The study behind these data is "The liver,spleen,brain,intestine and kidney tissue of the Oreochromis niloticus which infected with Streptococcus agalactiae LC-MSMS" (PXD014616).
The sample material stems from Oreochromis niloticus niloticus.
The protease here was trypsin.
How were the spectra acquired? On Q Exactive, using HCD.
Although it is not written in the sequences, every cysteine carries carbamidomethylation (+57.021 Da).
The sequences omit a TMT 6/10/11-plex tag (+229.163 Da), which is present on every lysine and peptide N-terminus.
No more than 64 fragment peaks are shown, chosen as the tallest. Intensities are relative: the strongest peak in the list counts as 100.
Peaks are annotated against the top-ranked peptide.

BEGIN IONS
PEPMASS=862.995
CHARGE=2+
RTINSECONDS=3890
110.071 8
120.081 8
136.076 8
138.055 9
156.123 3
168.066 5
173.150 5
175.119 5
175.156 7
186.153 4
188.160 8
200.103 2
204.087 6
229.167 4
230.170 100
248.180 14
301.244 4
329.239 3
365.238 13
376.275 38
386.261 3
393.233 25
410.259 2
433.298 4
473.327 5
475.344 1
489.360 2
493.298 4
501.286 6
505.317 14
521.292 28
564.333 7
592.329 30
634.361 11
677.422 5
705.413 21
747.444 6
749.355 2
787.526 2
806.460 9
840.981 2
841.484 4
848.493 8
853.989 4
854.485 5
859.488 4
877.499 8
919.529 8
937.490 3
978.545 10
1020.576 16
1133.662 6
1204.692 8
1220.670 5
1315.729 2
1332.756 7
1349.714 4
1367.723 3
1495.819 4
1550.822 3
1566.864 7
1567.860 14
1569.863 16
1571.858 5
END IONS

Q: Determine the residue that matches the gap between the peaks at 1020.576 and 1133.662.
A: The step is 113.086; leucine or isoleucine (L/I) has residue mass 113.084 and matches it.

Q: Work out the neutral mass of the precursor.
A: Multiplying (m/z − 1.00728) by 2 gives a neutral mass of 1723.975 Da.

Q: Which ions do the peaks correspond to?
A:
m/z 376.28: y1 +K
m/z 505.32: y2 +E
m/z 634.36: y3 +E
m/z 747.44: y4 +L
m/z 848.49: y5 +T
m/z 919.53: y6 +A
m/z 1020.58: y7 +T
m/z 1133.66: y8 +I
m/z 1204.69: y9 +A
m/z 1332.76: y10 +Q
m/z 393.23: b1 +Y
m/z 521.29: b2 +Q
m/z 592.33: b3 +A
m/z 705.41: b4 +I
m/z 806.46: b5 +T
m/z 877.50: b6 +A
m/z 978.55: b7 +T
m/z 1220.67: b9 +LE
m/z 1349.71: b10 +E
m/z 1315.73: y10-NH3
m/z 859.49: b6-H2O
m/z 365.24: a1
m/z 493.30: a2
m/z 564.33: a3
m/z 677.42: a4
m/z 853.99: prec-H2O++
m/z 854.49: prec-NH3++
m/z 200.10: int(QA)
m/z 136.08: Y immonium
m/z 230.17: cleaved tag

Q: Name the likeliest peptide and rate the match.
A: YQAITATLEEK
Confidence in the match: almost certain, 99%
Close rivals: none found

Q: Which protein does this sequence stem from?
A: Large ribosomal subunit protein uL13 (RPL13A, A0A669DQ93), residues 151 to 161.